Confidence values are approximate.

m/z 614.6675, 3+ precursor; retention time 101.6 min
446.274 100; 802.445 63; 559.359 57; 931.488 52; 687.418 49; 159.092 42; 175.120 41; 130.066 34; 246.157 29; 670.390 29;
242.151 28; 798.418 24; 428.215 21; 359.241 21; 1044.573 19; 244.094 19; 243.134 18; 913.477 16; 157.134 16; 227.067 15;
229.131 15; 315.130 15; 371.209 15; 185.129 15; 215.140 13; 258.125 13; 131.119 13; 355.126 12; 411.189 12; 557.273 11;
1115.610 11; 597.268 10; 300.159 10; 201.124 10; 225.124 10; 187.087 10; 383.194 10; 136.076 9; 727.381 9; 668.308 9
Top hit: LQGEIWALEDQLSLAR (secure, 99%)
Modifications: none; Molecular formula: C82H132N22O26; Calculated monoisotopic mass: 1840.9683 Da; Precursor mass error: +6.7 ppm; Share of listed intensity explained: 86%; Backbone bonds with an ion: 12 of 15; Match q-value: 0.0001; From protein: Uncharacterized protein (KsCSTR_14590, Q1Q1C8); Species: Kuenenia stuttgartiensis; Precursor neutral mass: 1840.981 Da
What each peak is: {"internal AL-CO": 157.134, "imm. W": 159.092, "y_1": 175.120, "internal AL": 185.129, "internal LS": 201.124, "internal EI-CO": 215.140, "b_2-NH3": 225.124, "y_2-NH3": 229.131, "b_2": 242.151, "internal EI": 243.134, "internal DQ": 244.094, "y_2": 246.157, "internal WA": 258.125, "internal GEI": 300.159, "internal QGE": 315.130, "y_3": 359.241, "internal IWA": 371.209, "b_4-NH3": 411.189, "b_4": 428.215, "y_4": 446.274, "y_5": 559.359, "y_6-NH3": 670.390, "y_6": 687.418, "b_6": 727.381, "b_7": 798.418, "y_7": 802.445, "y_8-H2O": 913.477, "y_8": 931.488, "y_9": 1044.573, "y_10": 1115.610}

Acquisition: The study covers Candidatus Kuenenia stuttgartensis and Candidatus Brocadia sapporoensis. Sample conditions: material: enrichment culture biomass. Digestion protease: trypsin. Which instrument and fragmentation? Q Exactive and HCD.